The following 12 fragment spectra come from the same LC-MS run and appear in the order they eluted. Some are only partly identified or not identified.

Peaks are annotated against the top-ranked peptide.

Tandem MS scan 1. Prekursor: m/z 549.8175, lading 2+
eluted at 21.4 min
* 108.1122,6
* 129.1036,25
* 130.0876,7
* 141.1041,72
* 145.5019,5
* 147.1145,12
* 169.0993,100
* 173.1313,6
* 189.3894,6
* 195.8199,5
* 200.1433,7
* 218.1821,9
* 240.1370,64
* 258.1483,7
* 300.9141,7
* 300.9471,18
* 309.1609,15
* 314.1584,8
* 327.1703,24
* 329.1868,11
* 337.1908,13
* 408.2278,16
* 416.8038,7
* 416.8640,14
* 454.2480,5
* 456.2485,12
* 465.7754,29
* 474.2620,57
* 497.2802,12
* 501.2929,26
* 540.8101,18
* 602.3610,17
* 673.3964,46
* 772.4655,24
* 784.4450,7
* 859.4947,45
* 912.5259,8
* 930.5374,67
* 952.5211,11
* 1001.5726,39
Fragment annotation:
147.1145  y1+ +K
474.2620  y4+ +PTE
602.3610  y5+ +K
673.3964  y6+ +A
772.4655  y7+ +V
859.4947  y8+ +S
930.5374  y9+ +A
465.7754  y9++
1001.5726  y10+ +A
501.2929  y10++
169.0993  b2+ +PA
240.1370  b3+ +A
327.1703  b4+ +S
497.2802  b6+ +VA
952.5211  b10+
129.1036  y1-H2O+
130.0876  y1-NH3+
258.1483  y2-H2O+
456.2485  y4-H2O+
912.5259  y9-H2O+
309.1609  b4-H2O+
408.2278  b5-H2O+
141.1041  a2+
540.8101  prec-H2O++
200.1433  int(AK)
329.1868  int(AASV)
Sequence: PAASVAKPTEK
Conf.: 0.99
Alternatives: nothing close
Residues whose order the peaks leave open: P8-E10

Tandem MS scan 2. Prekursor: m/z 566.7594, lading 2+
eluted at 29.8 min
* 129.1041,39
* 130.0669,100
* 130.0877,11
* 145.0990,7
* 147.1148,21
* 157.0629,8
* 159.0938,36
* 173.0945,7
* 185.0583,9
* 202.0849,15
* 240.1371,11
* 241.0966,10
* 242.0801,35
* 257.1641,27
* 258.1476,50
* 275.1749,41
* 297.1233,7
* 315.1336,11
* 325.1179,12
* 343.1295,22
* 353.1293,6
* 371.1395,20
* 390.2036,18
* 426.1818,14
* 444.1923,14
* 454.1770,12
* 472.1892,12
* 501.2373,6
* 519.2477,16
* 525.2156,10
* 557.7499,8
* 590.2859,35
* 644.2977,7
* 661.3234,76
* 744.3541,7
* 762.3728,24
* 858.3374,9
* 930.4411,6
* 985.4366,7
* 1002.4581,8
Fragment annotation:
147.1148  y1+ +K
275.1749  y2+ +Q
390.2036  y3+ +D
519.2477  y4+ +E
590.2859  y5+ +A
661.3234  y6+ +A
762.3728  y7+ +T
185.0583  b2+ +SN[Ammonia-loss]
371.1395  b3+ +W
472.1892  b4+ +T
858.3374  b8+
129.1041  y1-H2O+
130.0877  y1-NH3+
257.1641  y2-H2O+
258.1476  y2-NH3+
501.2373  y4-H2O+
644.2977  y6-NH3+
930.4411  y8-H2O+
353.1293  b3-H2O+
454.1770  b4-H2O+
525.2156  b5-H2O+
157.0629  a2+
444.1923  a4+
557.7499  prec-H2O++
145.0990  int(TA-CO)
173.0945  int(TA)
159.0938  imm W
Sequence: SN[Ammonia-loss]WTAAEDQK
Conf.: 0.65
Alternatives: nothing close

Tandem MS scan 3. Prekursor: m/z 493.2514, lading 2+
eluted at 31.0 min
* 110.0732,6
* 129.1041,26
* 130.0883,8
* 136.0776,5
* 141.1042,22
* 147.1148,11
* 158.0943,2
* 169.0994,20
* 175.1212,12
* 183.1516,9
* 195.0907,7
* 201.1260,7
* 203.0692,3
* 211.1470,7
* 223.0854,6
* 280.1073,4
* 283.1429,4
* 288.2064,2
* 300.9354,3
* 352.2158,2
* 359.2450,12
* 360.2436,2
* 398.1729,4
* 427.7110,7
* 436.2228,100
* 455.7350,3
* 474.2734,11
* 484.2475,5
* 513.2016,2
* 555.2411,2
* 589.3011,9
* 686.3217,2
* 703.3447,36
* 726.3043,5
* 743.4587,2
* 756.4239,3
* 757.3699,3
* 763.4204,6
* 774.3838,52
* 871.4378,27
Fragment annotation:
147.1148  y1+ +K
763.4204  y7+
223.0854  b2+ +[Formyl]-GH
280.1073  b3+ +G
555.2411  b5+ +FQ
726.3043  b7+ +GN
129.1041  y1-H2O+
130.0883  y1-NH3+
195.0907  a2+
484.2475  prec-H2O++
110.0732  imm H
Sequence: [Formyl]-GHGFQGNIK
Conf.: 0.35
Alternatives: nothing close

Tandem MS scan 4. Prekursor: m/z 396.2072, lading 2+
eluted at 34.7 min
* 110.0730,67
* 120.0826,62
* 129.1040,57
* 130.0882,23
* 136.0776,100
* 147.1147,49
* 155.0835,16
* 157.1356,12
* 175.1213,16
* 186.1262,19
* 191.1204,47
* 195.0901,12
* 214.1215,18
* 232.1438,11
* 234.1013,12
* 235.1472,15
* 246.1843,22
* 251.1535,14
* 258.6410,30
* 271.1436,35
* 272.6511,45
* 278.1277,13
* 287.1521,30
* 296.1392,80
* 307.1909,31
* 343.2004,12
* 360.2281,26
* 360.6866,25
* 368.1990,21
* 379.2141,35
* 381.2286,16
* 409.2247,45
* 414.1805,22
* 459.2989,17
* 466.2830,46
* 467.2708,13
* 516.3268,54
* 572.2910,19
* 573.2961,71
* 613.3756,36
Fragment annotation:
175.1213  y1+ +R
232.1438  y2+ +G
379.2141  y3+ +F
258.6410  y4++ +H
573.2961  y5+ +G
287.1521  y5++
360.6866  y6++ +F
191.1204  a2+
110.0730  imm H
120.0826  imm F
Sequence: AFGHFGR
Conf.: 0.99
Alternatives: nothing close
Residues whose order the peaks leave open: none

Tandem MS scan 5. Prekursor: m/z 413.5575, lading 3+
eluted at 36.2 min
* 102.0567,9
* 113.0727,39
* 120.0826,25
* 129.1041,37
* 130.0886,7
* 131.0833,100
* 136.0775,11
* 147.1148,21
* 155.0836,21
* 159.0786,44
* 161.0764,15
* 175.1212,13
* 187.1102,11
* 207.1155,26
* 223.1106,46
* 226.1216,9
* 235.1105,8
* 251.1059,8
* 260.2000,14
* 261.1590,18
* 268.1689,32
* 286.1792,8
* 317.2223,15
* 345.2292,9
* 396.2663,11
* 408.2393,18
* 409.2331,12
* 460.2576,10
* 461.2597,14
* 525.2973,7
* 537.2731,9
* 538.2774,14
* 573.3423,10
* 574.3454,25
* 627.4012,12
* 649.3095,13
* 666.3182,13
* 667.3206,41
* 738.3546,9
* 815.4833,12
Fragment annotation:
175.1212  y1+ +R
627.4012  y6+
815.4833  y8+ +ST
525.2973  y10++ +SF
161.0764  a2+
120.0826  imm F
Sequence: GMSFSTGGPIKR picked at isotope +1
Conf.: 0.75
Alternatives: nothing close

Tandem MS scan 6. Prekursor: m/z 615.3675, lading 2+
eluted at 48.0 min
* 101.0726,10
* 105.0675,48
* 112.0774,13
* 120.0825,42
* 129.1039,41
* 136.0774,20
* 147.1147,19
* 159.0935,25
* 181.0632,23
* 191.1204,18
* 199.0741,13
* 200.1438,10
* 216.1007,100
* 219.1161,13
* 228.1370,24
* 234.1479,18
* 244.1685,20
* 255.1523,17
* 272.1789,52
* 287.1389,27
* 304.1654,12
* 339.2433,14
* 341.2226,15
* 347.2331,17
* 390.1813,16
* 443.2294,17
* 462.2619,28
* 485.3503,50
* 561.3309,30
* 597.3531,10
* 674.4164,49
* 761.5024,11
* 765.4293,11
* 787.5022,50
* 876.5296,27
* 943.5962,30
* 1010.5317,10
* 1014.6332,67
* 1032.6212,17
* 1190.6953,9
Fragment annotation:
147.1147  y1+ +K
234.1479  y2+ +S
347.2331  y3+ +L
462.2619  y4+ +D
561.3309  y5+ +V
674.4164  y6+ +I
787.5022  y7+ +I
943.5962  y8+ +K[Formyl]
1014.6332  y9+ +A
216.1007  b2+ +SQ
287.1389  b3+ +A
443.2294  b4+ +K[Formyl]
129.1039  y1-H2O+
199.0741  b2-NH3+
200.1438  int(AK[Formyl]-CO)
228.1370  int(AK[Formyl])
341.2226  int(AK[Formyl]I)
101.0726  imm Q
Sequence: SQAK[Formyl]IIVDLSK
Conf.: 0.90
Alternatives: nothing close
Organism: Leuconostoc gasicomitatum
Residues whose order the peaks leave open: S1-Q2

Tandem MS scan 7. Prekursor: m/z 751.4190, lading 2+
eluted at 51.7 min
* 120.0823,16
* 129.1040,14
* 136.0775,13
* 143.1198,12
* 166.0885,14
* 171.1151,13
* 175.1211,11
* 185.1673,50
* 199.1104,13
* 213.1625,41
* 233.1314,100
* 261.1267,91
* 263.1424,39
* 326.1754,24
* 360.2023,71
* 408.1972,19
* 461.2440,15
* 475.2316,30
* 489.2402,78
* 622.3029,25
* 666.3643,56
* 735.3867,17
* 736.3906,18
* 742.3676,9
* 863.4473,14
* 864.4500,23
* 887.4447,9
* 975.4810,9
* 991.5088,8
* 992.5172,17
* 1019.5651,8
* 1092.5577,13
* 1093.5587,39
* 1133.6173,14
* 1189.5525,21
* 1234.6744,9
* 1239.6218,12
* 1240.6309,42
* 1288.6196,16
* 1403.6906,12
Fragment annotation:
1019.5651  y9+
1133.6173  y10+ +N
1234.6744  y11+ +T
666.3643  y12++ +P
171.1151  b2+ +GI
129.1040  y1-H2O+
143.1198  a2+
Sequence: GIPTNSTIDTLIEK
Conf.: 0.85
Alternatives: nothing close
Organism: Leuconostoc gelidum
Residues whose order the peaks leave open: G1-I2, S6-K14

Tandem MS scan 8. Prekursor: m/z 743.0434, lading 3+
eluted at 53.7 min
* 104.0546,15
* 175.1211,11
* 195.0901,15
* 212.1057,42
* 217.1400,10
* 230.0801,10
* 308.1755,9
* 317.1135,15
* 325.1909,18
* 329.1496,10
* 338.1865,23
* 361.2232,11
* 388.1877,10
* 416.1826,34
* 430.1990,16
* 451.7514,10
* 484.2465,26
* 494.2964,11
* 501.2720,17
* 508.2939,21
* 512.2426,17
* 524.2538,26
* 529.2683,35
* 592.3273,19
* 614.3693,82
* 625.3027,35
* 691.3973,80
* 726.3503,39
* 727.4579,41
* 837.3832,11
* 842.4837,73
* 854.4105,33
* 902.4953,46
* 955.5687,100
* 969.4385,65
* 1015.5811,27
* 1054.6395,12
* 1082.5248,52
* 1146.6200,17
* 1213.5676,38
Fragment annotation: no ion series assigned
Sequence: no confident match

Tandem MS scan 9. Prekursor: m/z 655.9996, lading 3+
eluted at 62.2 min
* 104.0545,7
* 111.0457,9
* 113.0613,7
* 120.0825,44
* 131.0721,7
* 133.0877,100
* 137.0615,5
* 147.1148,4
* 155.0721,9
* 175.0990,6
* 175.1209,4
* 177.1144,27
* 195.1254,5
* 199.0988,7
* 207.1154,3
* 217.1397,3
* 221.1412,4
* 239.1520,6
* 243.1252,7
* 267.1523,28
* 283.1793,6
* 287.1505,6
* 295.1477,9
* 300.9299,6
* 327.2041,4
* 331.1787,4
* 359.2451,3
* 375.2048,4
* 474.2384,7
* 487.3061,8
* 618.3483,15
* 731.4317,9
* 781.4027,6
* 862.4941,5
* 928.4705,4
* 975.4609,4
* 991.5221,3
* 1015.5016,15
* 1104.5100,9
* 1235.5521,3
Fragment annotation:
175.1209  y1+ +R
359.2451  y3+ +IA
487.3061  y4+ +Q
618.3483  y5+ +M
731.4317  y6+ +L
991.5221  y8+ +EM
975.4609  b9+
1104.5100  b10+ +E
1235.5521  b11+ +M
104.0545  imm M
Sequence: LDHLN[Ammonia-loss]DNGLEMLMQIAR
Conf.: 0.20
Alternatives: LDHLNDN[Ammonia-loss]GLEMLMQIAR (prob. 0.20)

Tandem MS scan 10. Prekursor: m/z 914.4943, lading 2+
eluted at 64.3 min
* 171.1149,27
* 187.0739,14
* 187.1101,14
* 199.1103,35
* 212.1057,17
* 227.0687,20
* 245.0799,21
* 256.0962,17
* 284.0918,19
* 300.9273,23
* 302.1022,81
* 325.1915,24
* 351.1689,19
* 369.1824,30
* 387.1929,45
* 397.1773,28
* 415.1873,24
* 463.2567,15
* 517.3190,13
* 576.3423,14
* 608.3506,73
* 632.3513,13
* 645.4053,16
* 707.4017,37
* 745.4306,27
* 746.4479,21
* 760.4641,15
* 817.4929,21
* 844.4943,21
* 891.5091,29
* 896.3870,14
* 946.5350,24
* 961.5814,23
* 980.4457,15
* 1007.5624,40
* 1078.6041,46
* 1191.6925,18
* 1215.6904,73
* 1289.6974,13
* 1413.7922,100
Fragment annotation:
463.2567  y5+
576.3423  y6+ +L
760.4641  y8+ +AL
891.5091  y9+ +M
1215.6904  y12+ +PNI
608.3506  y12++
1413.7922  y14+ +PT
707.4017  y14++
245.0799  b2+ +EN[Deamidated]
302.1022  b3+ +G
415.1873  b4+ +L
187.1101  y2-NH3+
227.0687  b2-H2O+
284.0918  b3-H2O+
397.1773  b4-H2O+
387.1929  a4+
171.1149  int(GL)
199.1103  int(PT)
212.1057  int(PN)
325.1915  int(PNI)
Sequence: EN[Deamidated]GLPTPNIMALLATSGK
Conf.: 0.85
Alternatives: nothing close
Residues whose order the peaks leave open: E1-N2, P5-T6, P7-I9, A11-L12, A14-K18

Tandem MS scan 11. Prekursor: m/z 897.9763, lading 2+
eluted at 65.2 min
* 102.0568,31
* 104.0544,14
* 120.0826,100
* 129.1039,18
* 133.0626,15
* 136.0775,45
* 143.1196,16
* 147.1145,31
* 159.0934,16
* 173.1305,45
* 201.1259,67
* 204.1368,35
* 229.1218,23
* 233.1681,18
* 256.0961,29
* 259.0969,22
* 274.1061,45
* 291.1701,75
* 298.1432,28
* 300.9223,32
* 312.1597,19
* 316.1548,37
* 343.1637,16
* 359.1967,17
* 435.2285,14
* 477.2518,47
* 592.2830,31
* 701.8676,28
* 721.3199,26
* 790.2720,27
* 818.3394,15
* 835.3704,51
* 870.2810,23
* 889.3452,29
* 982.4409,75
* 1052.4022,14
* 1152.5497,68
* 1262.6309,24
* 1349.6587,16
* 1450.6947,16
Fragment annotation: no ion series assigned
Sequence: no peptide assigned

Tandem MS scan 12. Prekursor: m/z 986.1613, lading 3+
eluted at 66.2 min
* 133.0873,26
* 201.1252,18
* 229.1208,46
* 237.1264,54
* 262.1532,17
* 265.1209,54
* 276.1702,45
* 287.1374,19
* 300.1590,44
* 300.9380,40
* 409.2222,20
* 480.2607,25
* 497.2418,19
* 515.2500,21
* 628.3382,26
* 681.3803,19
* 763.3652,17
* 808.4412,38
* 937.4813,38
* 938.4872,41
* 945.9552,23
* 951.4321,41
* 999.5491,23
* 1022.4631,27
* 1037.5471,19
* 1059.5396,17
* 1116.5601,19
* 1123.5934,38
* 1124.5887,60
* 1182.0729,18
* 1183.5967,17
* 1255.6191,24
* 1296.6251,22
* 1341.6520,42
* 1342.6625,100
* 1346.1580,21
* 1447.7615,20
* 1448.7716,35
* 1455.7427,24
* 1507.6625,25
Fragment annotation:
276.1702  y2+ +TR
763.3652  y7+
1022.4631  y10+ +AGM
1507.6625  y15+
945.9552  y18++ +NRI
1116.5601  y21++ +DLL
1182.0729  y22++ +M
265.1209  b2+ +TY
951.4321  b8+
1447.7615  b12+
287.1374  y5-H2O++
237.1264  a2+
1448.7716  b12+ isotope
Sequence: TYVDLMDLLNRIPSATEAGMTAAEDTR picked at isotope +2
Conf.: 0.90
Alternatives: nothing close
Residues whose order the peaks leave open: T1-Y2, V3-L5, D7-L8, N10-I12, P13-E17, A18-M20, T21-D25, T26-R27

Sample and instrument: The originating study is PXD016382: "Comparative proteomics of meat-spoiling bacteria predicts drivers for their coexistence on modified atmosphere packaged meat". Sample details: material: bacterial cells; medium: meat simulation medium; time: exponential growth phase. Peptides were produced with trypsin as the protease. Fragmentation: HCD; instrument: Q Exactive HF-X.